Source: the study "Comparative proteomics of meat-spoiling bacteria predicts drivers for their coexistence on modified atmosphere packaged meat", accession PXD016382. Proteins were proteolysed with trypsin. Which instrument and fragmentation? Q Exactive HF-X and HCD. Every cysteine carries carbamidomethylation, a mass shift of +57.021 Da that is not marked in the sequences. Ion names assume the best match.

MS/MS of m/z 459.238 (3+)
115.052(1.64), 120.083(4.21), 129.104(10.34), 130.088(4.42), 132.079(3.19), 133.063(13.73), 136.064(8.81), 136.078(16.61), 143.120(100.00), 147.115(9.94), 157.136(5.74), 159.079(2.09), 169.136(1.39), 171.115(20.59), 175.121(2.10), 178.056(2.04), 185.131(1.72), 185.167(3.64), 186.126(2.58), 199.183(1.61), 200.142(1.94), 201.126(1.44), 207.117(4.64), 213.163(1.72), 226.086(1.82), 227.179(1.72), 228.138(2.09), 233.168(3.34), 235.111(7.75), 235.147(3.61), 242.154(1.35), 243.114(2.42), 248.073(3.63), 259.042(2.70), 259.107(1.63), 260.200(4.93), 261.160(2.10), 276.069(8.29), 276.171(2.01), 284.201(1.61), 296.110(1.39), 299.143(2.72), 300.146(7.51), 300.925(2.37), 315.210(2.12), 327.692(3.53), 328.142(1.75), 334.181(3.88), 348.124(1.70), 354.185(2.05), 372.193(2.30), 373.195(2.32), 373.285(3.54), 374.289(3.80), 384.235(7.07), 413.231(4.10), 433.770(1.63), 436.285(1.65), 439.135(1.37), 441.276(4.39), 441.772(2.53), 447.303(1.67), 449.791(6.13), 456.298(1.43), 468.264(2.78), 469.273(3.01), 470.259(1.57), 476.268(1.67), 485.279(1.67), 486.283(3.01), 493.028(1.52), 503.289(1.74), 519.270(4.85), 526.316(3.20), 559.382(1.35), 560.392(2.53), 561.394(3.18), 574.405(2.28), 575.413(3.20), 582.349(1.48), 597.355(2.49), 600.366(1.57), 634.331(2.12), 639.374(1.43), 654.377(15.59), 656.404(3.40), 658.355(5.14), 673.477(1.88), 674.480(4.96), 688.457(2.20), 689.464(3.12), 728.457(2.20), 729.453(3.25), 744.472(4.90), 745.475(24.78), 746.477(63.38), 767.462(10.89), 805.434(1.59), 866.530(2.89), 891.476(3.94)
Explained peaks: 175.12 = y1 +R | 276.17 = y2 +T | 413.23 = y3 +H | 207.12 = y3++ | 526.32 = y4 +I | 597.36 = y5 +A | 654.38 = y6 +G | 327.69 = y6++ | 767.46 = y7 +L | 384.24 = y7++ | 866.53 = y8 +V | 433.77 = y8++ | 276.07 = b2 +DC | 439.14 = b3 +Y | 248.07 = a2 | 136.08 = Imm-Y
Sequence: DCYAVLGAIHTR
Chance of being right: 99%
Modifications: only the fixed ones
Molecular formula: C59H94N18O18S
Theoretical neutral mass: 1374.6714 Da
Intensity explained: 16%
Bond coverage: 10 of 11
Observed mass: 1374.692 Da
Residues whose order the peaks leave open: D1-C2